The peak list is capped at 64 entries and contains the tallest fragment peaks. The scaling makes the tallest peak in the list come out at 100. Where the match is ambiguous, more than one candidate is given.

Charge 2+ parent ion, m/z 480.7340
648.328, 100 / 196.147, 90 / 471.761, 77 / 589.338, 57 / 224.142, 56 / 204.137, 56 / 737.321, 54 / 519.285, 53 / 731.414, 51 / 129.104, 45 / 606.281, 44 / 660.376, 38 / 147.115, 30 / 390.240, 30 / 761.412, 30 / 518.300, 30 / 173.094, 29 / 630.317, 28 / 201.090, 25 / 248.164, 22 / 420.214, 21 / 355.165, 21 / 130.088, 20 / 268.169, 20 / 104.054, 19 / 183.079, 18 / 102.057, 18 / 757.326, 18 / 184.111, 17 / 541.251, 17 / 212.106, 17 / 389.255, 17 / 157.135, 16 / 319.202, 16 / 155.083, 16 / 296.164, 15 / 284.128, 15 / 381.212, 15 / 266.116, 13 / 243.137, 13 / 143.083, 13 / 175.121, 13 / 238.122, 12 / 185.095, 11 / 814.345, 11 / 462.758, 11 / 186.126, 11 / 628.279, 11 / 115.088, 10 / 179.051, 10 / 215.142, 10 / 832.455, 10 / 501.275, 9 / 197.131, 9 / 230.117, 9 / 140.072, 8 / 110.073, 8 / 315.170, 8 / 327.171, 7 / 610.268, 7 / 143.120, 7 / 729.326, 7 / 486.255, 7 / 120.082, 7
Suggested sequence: no peptide assigned

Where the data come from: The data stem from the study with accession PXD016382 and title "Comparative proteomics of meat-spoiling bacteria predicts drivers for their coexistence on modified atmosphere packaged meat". Sample details: material: bacterial cells; medium: meat simulation medium; time: exponential growth phase. Protein digestion was performed with trypsin. Which instrument and fragmentation? Q Exactive HF-X and HCD.